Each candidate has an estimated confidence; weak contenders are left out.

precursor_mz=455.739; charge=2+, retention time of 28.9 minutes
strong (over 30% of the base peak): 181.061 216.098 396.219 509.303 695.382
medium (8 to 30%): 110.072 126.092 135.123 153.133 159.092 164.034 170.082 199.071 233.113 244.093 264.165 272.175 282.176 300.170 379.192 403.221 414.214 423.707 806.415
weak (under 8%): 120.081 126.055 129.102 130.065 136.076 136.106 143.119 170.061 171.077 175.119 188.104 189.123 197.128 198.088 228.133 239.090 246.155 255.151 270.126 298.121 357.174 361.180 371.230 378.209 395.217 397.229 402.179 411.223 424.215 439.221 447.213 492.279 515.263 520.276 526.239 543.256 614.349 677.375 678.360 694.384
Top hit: SQWLNEK[Label:13C(6)]
Certainty: secure, 99%
Calculated monoisotopic mass: 909.4652 Da; Matched intensity: 70%; Cleavages seen: 5 of 6; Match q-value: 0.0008; Residues whose order the peaks leave open: S1-Q2
Peak identities:
135.123 → y1-18
136.106 → y1-17
153.133 → y1
159.092 → imm W
188.104 → a2
198.088 → b2-18
199.071 → b2-17
216.098 → b2
228.133 → LN internal
244.093 → NE internal
264.165 → y2-18
272.175 → WL-28 internal
282.176 → y2
300.170 → WL internal
378.209 → y3-18
379.192 → y3-17
396.219 → y3
402.179 → b3
403.221 → y6-18^2
414.214 → WLN internal
492.279 → y4-17
509.303 → y4
515.263 → b4
543.256 → WLNE internal
677.375 → y5-18
678.360 → y5-17
695.382 → y5
806.415 → y6-17

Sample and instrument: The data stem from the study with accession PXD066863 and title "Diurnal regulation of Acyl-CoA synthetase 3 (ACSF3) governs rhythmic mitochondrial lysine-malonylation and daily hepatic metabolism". Organism(s): Mus musculus. Experimental condition: material: liver; genotype: Acsf3 knockdown (sh-Acsf3); time: 21 hour; extract: anti-malonyl-lysine antibody enrichment; spike-in: heavy SILAC liver reference mix. Proteins were cut into peptides with trypsin. Instrument: Orbitrap Exploris 480; fragmentation: HCD.